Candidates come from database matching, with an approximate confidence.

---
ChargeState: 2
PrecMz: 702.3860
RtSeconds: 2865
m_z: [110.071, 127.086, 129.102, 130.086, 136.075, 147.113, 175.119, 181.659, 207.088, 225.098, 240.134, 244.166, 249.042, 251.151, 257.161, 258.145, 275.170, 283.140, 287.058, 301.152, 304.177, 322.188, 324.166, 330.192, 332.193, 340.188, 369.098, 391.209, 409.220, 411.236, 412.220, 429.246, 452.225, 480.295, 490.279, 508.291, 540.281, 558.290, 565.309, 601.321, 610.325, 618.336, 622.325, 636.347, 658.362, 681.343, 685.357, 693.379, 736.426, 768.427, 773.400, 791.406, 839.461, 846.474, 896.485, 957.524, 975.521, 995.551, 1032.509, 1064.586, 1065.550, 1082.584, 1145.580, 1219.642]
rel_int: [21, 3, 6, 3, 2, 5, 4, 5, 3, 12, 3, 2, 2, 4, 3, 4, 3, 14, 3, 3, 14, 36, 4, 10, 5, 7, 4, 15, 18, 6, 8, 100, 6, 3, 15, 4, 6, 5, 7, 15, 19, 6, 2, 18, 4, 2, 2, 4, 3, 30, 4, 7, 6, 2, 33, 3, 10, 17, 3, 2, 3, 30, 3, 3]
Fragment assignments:
m/z 147.11: y1 +K
m/z 275.17: y2 +Q
m/z 332.19: y3 +G
m/z 429.25: y4 +P
m/z 558.29: y5 +E
m/z 768.43: y7 +PL
m/z 839.46: y8 +A
m/z 896.49: y9 +G
m/z 995.55: y10 +V
m/z 1082.58: y11 +S
m/z 1219.64: y12 +H
m/z 610.33: y12++
m/z 322.19: b3 +ALH
m/z 409.22: b4 +S
m/z 508.29: b5 +V
m/z 565.31: b6 +G
m/z 636.35: b7 +A
m/z 846.47: b9 +PL
m/z 975.52: b10 +E
m/z 129.10: y1-H2O
m/z 130.09: y1-NH3
m/z 257.16: y2-H2O
m/z 258.15: y2-NH3
m/z 411.24: y4-H2O
m/z 412.22: y4-NH3
m/z 540.28: y5-H2O
m/z 1065.55: y11-NH3
m/z 601.32: y12-H2O++
m/z 304.18: b3-H2O
m/z 391.21: b4-H2O
m/z 490.28: b5-H2O
m/z 618.34: b7-H2O
m/z 957.52: b10-H2O
m/z 480.30: a5
m/z 693.38: parent-H2O++
m/z 207.09: internal-HS-H2O
m/z 225.10: internal-HS
m/z 251.15: internal-LH
m/z 283.14: internal-PGQ
m/z 324.17: internal-HSV
m/z 340.19: internal-PLE
m/z 110.07: imm. H
Match: ALHSVGAPLEPGQK
Certainty: 99%
Runners-up: none
Calculated mass: 1402.7569 Da
Error: +0.4 ppm
Bond coverage: 11 of 13
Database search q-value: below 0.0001
Measured neutral mass: 1402.757 Da
Residues the ladder does not order: A1-L2, P8-L9

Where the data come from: This sample is of Mycobacterium tuberculosis H37Rv origin. Protease used: trypsin. Instrument | Orbitrap Eclipse.